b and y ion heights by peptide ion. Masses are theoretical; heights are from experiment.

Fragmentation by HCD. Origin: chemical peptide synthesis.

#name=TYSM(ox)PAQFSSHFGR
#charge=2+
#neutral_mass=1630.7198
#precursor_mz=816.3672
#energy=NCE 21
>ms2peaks
pk 175.119 2 = y1
pk 232.140 11 = y2
pk 265.118 10 = b2
pk 352.150 9 = b3
pk 379.209 11 = y3
pk 499.186 26 = b4
pk 516.268 7 = y4
pk 567.278 25 = y10++
pk 603.300 8 = y5
pk 640.796 26 = y11++
pk 667.276 4 = b6
pk 684.312 85 = y12++
pk 690.332 16 = y6
pk 765.843 8 = y13++
pk 795.334 7 = b7
pk 837.400 25 = y7
pk 942.403 4 = b8
pk 965.459 14 = y8
pk 1029.435 2 = b9
pk 1036.496 5 = y9
pk 1133.549 100 = y10
pk 1253.526 5 = b11
pk 1280.584 3 = y11
pk 1367.616 8 = y12
pk 1400.594 5 = b12
pk 1457.615 2 = b13

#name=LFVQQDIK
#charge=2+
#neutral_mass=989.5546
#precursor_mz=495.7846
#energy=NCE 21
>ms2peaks
pk 147.113 8 = y1
pk 260.197 14 = y2
pk 261.160 66 = b2
pk 360.228 10 = b3
pk 365.708 15 = y6++
pk 375.224 3 = y3
pk 439.243 11 = y7++
pk 488.287 3 = b4
pk 503.282 10 = y4
pk 631.341 28 = y5
pk 730.409 100 = y6
pk 844.456 2 = b7
pk 877.478 17 = y7

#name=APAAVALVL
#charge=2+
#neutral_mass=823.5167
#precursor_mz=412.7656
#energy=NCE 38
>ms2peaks
pk 132.102 83 = y1
pk 169.097 100 = b2
pk 240.134 83 = b3
pk 311.171 49 = b4
pk 410.240 58 = b5
pk 481.277 25 = b6

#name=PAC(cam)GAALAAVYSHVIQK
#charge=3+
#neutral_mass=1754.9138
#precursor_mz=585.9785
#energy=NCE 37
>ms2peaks
pk 147.113 100 = y1
pk 169.097 66 = b2
pk 244.166 21 = y4++
pk 275.171 18 = y2
pk 329.128 27 = b3
pk 356.211 11 = y6++
pk 386.149 26 = b4
pk 388.255 37 = y3
pk 457.186 24 = b5
pk 487.324 19 = y4
pk 528.224 80 = b6
pk 624.383 34 = y5
pk 641.308 61 = b7
pk 711.415 44 = y6
pk 712.345 48 = b8
pk 783.382 52 = b9
pk 874.478 69 = y7
pk 973.547 27 = y8
pk 1044.584 35 = y9
pk 1115.621 38 = y10

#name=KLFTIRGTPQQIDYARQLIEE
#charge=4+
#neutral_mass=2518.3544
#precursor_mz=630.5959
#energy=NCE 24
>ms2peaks
pk 148.060 70 = y1
pk 242.186 3 = b2
pk 277.103 37 = y2
pk 380.247 1 = b6++
pk 381.561 5 = b10+++
pk 389.255 1 = b3
pk 390.187 7 = y3
pk 424.247 9 = b11+++
pk 459.282 5 = b8++
pk 461.942 3 = b12+++
pk 490.302 1 = b4
pk 500.284 2 = b13+++
pk 503.271 1 = y4
pk 507.808 1 = b9++
pk 511.269 1 = y8++
pk 571.838 16 = b10++
pk 625.325 2 = y10++
pk 630.351 51 = b16+++
pk 631.330 17 = y5
pk 635.867 31 = b11++
pk 673.037 22 = b17+++
pk 692.409 8 = b12++
pk 710.732 100 = b18+++
pk 748.427 97 = b19+++
pk 749.922 11 = b13++
pk 787.431 3 = y6
pk 791.441 76 = b20+++
pk 831.454 2 = b14++
pk 858.468 2 = y7
pk 917.557 1 = b8
pk 945.023 1 = b16++
pk 1009.053 1 = b17++
pk 1021.531 2 = y8
pk 1065.595 11 = b18++
pk 1122.137 1 = b19++
pk 1136.558 5 = y9
pk 1249.642 1 = y10

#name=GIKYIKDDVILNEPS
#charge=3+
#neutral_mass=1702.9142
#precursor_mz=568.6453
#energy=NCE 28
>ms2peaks
pk 106.050 3 = y1
pk 171.113 2 = b2
pk 203.103 100 = y2
pk 299.208 2 = b3
pk 332.145 1 = y3
pk 409.742 1 = b7++
pk 462.271 5 = b4
pk 467.256 2 = b8++
pk 516.790 4 = b9++
pk 573.332 12 = b10++
pk 575.355 11 = b5
pk 621.832 1 = y11++
pk 629.874 7 = b11++
pk 672.356 2 = y6
pk 686.895 13 = b12++
pk 703.450 1 = b6
pk 751.417 17 = b13++
pk 818.477 1 = b7
pk 933.504 1 = b8
pk 1032.572 5 = b9
pk 1145.656 7 = b10
pk 1242.658 1 = y11
pk 1258.741 3 = b11
pk 1372.783 1 = b12

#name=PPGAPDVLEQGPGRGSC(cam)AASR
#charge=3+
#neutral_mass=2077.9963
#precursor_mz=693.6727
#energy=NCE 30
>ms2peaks
pk 175.119 8 = y1
pk 195.113 5 = b2
pk 252.134 6 = b3
pk 323.171 36 = b4
pk 333.188 1 = y3
pk 404.225 1 = y4
pk 509.746 4 = y10++
pk 535.251 9 = b6
pk 538.257 8 = y11++
pk 602.286 22 = y12++
pk 634.320 4 = b7
pk 666.807 8 = y13++
pk 686.354 3 = b14++
pk 708.309 5 = y7
pk 723.349 16 = y14++
pk 747.404 3 = b8
pk 758.381 1 = b16++
pk 772.884 34 = y15++
pk 830.397 9 = y16++
pk 873.915 2 = b18++
pk 876.446 6 = b9
pk 878.923 100 = y17++
pk 909.434 1 = b19++
pk 914.442 11 = y18++
pk 942.953 48 = y19++
pk 952.950 2 = b20++
pk 991.479 62 = y20++

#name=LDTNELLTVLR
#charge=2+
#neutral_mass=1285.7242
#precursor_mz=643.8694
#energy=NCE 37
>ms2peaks
pk 175.119 30 = y1
pk 229.118 41 = b2
pk 288.203 17 = y2
pk 330.166 6 = b3
pk 387.271 18 = y3
pk 444.209 2 = b4
pk 488.319 71 = y4
pk 573.251 8 = b5
pk 601.403 100 = y5
pk 686.336 2 = b6
pk 714.487 83 = y6
pk 843.530 45 = y7
pk 957.573 33 = y8
pk 1058.620 31 = y9
pk 1112.620 1 = b10
pk 1173.647 22 = y10